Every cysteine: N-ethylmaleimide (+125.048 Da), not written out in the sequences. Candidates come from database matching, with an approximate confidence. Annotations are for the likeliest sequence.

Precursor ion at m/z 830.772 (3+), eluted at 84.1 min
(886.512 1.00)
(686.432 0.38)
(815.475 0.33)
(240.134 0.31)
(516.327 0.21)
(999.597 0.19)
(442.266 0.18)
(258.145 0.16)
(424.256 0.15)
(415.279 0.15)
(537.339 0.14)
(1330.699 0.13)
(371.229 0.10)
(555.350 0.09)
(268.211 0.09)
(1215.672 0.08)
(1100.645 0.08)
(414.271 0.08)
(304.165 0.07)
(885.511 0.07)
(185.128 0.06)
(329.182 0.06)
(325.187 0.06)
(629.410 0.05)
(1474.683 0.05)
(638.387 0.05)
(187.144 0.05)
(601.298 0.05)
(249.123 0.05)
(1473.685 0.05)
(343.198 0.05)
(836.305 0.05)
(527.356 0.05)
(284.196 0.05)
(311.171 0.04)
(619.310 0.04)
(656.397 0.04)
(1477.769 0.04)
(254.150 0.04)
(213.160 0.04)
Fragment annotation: 268.21: y2; 415.28: y3; 516.33: y4; 629.41: y5; 686.43: y6; 815.48: y7; 886.51: y8; 999.60: y9; 1100.65: y10; 1215.67: y11; 1330.70: y12; 1477.77: y13; 258.15: b3; 371.23: b4; 442.27: b5; 555.35: b6; 656.40: b7; 240.13: b3-18; 424.26: b5-18; 537.34: b6-18; 638.39: b7-18; 1473.69: b14-18; 414.27: a5; 527.36: a6; 185.13: int(LA); 213.16: int(VL); 249.12: int(TF); 284.20: int(VLA); 1474.68: b14-18 M+1
Proposed peptide: GTVLALTENNFDDTIAEGITFIK(+8.01), high
Calculated mass: 2489.2781 Da | Cleavages seen: 17 of 22 | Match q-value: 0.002

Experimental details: Digestion protease: trypsin. These are HCD spectra acquired on Q Exactive HF.